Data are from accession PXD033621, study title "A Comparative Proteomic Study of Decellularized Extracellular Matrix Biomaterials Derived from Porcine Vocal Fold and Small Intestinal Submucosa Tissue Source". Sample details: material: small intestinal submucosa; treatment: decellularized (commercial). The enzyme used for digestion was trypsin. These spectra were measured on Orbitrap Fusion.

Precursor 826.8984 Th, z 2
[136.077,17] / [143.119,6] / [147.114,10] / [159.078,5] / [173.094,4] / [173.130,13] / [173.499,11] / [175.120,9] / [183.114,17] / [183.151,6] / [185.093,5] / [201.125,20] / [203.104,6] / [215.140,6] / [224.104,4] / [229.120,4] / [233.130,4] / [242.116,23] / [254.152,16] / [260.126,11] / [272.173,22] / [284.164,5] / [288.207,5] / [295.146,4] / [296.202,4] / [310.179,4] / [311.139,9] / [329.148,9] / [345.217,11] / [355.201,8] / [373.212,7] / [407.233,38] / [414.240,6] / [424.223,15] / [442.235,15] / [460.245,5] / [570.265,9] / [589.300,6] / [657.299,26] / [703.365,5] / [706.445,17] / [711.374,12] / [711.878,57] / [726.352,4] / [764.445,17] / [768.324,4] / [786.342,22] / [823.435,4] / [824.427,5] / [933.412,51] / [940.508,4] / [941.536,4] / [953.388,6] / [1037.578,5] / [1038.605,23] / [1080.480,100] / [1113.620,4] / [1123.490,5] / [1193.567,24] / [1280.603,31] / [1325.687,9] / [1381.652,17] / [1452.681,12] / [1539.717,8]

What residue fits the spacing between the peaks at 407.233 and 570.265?
The difference is 163.032, which corresponds to methionine (M) with dioxidation, residue mass 163.030.

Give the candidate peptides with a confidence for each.
ISATSIFFESM(diox)PYK
Assignment confidence: 90%
Next best: none close

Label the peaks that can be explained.
136.077 -> imm. Y; 147.114 -> y1; 159.078 -> SA internal; 173.094 -> AT internal; 173.130 -> a2; 183.114 -> b2-18; 201.125 -> b2; 242.116 -> SAT-18 internal; 254.152 -> b3-18; 260.126 -> SAT internal; 295.146 -> FF internal; 310.179 -> y2; 345.217 -> a4; 355.201 -> b4-18; 373.212 -> b4; 407.233 -> y3; 442.235 -> b5-18; 460.245 -> b5; 570.265 -> y4; 657.299 -> y5; 768.324 -> y6-18; 786.342 -> y6; 933.412 -> y7; 1080.480 -> y8; 1193.567 -> y9; 1280.603 -> y10; 1381.652 -> y11; 1452.681 -> y12; 1539.717 -> y13

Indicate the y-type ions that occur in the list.
y1, y2, y3, y4, y5, y6, y7, y8, y9, y10, y11, y12 and y13.

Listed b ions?
b2, b4 and b5.